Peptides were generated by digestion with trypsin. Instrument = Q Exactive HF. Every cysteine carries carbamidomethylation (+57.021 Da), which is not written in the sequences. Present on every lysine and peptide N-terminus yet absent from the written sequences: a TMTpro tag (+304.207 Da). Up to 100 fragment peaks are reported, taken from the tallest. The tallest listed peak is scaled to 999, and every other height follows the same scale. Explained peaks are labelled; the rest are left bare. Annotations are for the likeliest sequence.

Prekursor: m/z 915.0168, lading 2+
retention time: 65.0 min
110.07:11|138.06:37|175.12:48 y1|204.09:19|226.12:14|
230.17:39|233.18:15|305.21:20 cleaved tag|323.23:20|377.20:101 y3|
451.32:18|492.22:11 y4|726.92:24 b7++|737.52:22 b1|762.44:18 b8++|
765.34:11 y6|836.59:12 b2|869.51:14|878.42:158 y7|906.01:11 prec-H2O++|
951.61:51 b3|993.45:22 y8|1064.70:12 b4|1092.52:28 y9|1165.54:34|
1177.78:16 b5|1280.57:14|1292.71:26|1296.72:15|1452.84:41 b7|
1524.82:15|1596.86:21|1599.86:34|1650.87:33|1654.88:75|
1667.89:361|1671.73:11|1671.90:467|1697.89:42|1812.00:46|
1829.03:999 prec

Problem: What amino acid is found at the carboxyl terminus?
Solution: Arginine, symbol R.

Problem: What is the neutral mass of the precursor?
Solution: Evaluating 2 × (m/z − 1.00728) gives 1828.019 Da.

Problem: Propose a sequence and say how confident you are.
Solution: KVDLICDAMR (prob. 0.99)

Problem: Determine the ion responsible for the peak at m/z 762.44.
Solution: The signal at m/z 762.44 corresponds to b8++, namely the first 8 residues (KVDLICDA), charge 2+.

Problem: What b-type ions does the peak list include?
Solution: b1, b2, b3, b4, b5, b7 and b8.